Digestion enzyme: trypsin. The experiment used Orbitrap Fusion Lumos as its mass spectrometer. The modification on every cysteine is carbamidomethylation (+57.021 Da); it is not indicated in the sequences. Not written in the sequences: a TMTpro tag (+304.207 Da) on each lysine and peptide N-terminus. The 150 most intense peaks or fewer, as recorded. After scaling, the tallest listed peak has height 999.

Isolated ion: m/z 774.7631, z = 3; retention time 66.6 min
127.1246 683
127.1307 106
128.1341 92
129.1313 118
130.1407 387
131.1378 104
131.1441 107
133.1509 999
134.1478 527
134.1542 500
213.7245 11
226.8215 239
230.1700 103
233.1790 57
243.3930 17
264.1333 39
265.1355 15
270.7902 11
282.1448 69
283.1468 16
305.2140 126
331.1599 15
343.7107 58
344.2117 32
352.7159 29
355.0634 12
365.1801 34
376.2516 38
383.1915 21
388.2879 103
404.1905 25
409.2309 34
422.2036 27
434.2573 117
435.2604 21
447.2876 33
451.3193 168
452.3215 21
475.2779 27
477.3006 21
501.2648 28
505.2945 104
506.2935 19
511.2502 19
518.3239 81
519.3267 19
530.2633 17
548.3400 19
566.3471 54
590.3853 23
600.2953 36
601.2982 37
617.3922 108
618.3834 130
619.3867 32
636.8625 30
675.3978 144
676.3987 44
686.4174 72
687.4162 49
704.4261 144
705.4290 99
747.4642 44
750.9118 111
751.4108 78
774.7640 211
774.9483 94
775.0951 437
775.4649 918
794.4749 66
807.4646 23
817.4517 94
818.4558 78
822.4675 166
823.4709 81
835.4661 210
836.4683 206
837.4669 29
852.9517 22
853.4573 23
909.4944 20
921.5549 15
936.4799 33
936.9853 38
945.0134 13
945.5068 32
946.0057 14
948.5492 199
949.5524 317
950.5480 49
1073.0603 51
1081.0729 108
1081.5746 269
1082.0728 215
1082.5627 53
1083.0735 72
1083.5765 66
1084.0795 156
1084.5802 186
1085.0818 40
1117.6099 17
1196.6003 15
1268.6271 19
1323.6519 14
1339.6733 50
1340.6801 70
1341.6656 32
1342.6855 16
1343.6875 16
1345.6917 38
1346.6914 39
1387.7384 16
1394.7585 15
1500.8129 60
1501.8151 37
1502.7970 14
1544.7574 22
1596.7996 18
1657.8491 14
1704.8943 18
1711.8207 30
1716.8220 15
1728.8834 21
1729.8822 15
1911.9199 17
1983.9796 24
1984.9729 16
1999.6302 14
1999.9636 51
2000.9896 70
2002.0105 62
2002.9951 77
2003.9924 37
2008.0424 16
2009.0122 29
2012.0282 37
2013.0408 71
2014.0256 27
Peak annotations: [(133.15, "reporter"), (127.12, "reporter"), (134.15, "reporter"), (134.15, "reporter"), (775.10, "precursor^3 iso1"), (130.14, "reporter"), (774.76, "precursor^3"), (451.32, "y1"), (822.47, "b5"), (675.40, "b4"), (618.38, "b3"), (305.21, "tag ion"), (129.13, "reporter"), (434.26, "b1"), (750.91, "y7^2"), (131.14, "reporter"), (127.13, "reporter"), (505.29, "b2"), (131.14, "reporter"), (128.13, "reporter"), (823.47, "b5 iso1"), (751.41, "y7^2 iso1"), (794.47, "a5"), (1500.81, "y7"), (566.35, "y2"), (676.40, "b4 iso1"), (936.99, "b11^2 iso1"), (1501.82, "y7 iso1"), (936.48, "b11^2"), (619.39, "b3 iso1"), (636.86, "y5^2"), (853.46, "y9^2 iso1"), (590.39, "a3"), (852.95, "y9^2"), (435.26, "b1 iso1"), (477.30, "a2"), (452.32, "y1 iso1"), (909.49, "y10^2"), (506.29, "b2 iso1"), (548.34, "y2-H2O"), (1704.89, "y9"), (945.01, "y11^2")]
Rank 1: EALGFPMCNKDK 0.99
Mods: only the fixed ones; Formula: C84[13C]21H171N19[15N]6O28S2; Mass error: -0.8 ppm; Matched intensity: 49%; Bonds covered: 8 of 11; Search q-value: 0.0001; Order not fixed by the main ion series: P6-M7, C8-K10